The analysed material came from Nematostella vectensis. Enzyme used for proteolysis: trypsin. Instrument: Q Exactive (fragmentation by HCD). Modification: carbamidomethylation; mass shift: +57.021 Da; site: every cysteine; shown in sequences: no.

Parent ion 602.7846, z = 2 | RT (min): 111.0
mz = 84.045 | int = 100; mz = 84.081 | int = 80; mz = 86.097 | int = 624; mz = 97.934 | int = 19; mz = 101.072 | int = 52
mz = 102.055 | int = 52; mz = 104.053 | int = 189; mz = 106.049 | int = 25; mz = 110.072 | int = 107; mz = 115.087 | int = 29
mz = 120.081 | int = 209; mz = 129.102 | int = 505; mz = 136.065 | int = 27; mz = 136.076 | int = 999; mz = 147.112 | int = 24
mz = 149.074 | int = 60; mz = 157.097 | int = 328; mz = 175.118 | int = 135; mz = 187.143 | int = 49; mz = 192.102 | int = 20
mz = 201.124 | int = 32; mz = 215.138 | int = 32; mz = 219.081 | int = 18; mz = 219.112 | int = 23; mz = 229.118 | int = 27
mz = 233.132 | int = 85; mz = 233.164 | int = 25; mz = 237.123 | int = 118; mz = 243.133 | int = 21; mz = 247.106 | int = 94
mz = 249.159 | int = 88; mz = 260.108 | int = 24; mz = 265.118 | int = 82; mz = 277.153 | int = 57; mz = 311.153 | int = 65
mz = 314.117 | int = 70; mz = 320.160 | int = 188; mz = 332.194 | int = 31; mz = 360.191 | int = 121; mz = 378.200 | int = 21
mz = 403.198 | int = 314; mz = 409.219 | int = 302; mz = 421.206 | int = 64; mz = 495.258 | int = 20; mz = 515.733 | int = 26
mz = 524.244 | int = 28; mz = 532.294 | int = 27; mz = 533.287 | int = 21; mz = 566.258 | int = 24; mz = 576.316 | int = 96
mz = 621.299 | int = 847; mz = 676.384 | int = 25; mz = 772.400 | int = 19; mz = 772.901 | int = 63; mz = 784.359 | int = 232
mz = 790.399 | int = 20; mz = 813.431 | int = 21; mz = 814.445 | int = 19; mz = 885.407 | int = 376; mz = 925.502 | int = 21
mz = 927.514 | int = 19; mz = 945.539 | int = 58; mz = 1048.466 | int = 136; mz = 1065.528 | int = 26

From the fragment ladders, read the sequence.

With m/z 602.7846 and charge 2+, the precursor has a neutral mass of 1203.555 Da.

The y-ion series, read from the C-terminus, with a start of 19.018 (water plus a proton):
y1 175.118: +156.100 = R
y3 409.219: +234.101 = tentatively A + Y, or F + S, or H + P, order unknown
y4 524.244: +115.025 = D
y5 621.299: +97.055 = P
y6 784.359: +163.060 = Y
y7 885.407: +101.048 = T
y8 1048.466: +163.059 = Y
Mass difference, last y ion to MH+: 156.10 = tentatively R, or G + V, order unknown

b series | from N-terminus | start H+ (1.007):
b? 157.097: +156.090 = tentatively R, or G + V, order unknown
b? 320.160: +163.063 = Y
b? 421.206: +101.046 = T

That gives [156.090]YTYPD[234.101]R; these steps do not settle the rest.

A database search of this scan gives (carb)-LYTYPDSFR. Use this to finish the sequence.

Gap 156.090 -> (carb)-L (156.090)
Gap 234.101 -> SF (234.100)
Calculated mass 1203.556 Da; observed 1203.555 Da.

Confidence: 85%
Fragment assignments: Imm-L/I at 86.097 | Imm-F at 120.081 | a1 at 129.102 | Imm-Y at 136.076 | b1 at 157.097 | y1 at 175.118 | int(YT-CO) at 237.123 | int(YT-H2O) at 247.106 | int(YT) at 265.118 | y5 2+ at 311.153 | b2 at 320.160 | b3-H2O at 403.198 | y3 at 409.219 | b3 at 421.206 | y8-H2O 2+ at 515.733 | y4 at 524.244 | b4-H2O at 566.258 | y5 at 621.299 | y6 at 784.359 | y7 at 885.407 | y8 at 1048.466